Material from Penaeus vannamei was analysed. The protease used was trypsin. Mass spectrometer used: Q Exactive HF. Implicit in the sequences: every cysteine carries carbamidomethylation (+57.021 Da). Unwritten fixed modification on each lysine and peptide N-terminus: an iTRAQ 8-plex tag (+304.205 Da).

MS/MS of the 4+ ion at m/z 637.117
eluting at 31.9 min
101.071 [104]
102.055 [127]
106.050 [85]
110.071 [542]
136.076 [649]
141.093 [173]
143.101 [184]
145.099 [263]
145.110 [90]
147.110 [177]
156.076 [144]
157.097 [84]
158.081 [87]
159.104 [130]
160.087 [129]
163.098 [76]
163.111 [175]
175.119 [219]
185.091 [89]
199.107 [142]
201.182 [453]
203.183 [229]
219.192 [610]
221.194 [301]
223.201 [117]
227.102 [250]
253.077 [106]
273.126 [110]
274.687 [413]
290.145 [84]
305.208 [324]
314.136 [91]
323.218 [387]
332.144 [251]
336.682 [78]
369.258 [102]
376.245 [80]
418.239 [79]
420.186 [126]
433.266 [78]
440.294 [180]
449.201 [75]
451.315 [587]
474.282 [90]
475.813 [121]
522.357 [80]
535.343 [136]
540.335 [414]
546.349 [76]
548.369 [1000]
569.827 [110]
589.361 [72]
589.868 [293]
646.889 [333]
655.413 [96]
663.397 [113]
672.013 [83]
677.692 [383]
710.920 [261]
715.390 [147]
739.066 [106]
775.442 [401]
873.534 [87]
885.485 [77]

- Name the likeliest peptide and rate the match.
  KAAAEVNQEYGLDPK
Est. probability: 99%
Other candidates: nothing close

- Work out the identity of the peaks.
  451.32 y1, 548.37 y2, 274.69 y2++, 663.40 y3, 369.26 b1++, 440.29 b3++, 475.81 b4++, 540.34 b5++, 589.87 b6++, 646.89 b7++, 710.92 b8++, 775.44 b9++, 885.49 b11++, 449.20 internal YGLD, 101.07 Q immonium, 102.06 E immonium, 136.08 Y immonium, 305.21 whole tag

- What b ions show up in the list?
  b1, b3, b4, b5, b6, b7, b8, b9 and b11.

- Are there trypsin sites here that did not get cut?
  1, namely after K1.

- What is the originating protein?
  fumarate hydratase (C7M84_014327, A0A3R7MKT2), residues 91 to 105.

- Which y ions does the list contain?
  y1, y2 and y3.